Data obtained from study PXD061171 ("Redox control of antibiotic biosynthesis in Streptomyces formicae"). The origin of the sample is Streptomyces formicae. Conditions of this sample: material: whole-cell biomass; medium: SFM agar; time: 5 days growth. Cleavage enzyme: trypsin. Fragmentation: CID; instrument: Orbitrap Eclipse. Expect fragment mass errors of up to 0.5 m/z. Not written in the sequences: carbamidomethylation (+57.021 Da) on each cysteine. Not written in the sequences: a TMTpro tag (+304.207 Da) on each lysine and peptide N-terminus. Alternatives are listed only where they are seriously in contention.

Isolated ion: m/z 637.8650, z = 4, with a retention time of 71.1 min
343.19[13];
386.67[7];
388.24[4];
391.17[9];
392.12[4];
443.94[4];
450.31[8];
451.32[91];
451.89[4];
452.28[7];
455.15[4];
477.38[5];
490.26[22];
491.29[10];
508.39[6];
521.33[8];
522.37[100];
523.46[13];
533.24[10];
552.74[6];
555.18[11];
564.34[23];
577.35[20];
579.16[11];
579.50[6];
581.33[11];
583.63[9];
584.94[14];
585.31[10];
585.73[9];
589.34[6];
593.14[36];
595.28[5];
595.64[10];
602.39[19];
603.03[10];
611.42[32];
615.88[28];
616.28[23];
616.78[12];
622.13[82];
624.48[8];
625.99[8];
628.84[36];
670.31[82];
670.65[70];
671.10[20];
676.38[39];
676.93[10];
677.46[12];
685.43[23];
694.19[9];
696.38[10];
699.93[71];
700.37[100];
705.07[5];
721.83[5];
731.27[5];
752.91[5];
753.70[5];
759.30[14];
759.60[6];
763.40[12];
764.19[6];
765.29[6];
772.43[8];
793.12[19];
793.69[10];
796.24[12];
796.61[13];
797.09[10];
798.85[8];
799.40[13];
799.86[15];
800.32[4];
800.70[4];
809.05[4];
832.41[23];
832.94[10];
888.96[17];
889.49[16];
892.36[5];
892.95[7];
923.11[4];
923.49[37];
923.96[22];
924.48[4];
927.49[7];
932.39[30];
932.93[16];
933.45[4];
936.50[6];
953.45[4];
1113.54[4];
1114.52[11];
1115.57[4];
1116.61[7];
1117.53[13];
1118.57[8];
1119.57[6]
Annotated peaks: y1 = 451.32, y2 = 522.37, y3 = 685.43, y4 = 772.43, y8²⁺ = 615.88, y14²⁺ = 927.49, b8²⁺ = 603.03, b12²⁺ = 832.41, b13²⁺ = 888.96, b13³⁺ = 593.14, b14²⁺ = 932.39, b14³⁺ = 622.13, b15³⁺ = 676.38, b16³⁺ = 700.37, b2-NH3 = 581.33, b14-H2O²⁺ = 923.49, y2 13C = 523.46
Interpretation: HRPAVILLNDDDLSYAK, confident
Precursor error: +0.1 ppm; Cleavages seen: 8 of 16; Protein: Aminopeptidase N (KY5_2782, A0A291Q7N3); Protein positions: 532-548; Measured neutral mass: 2547.431 Da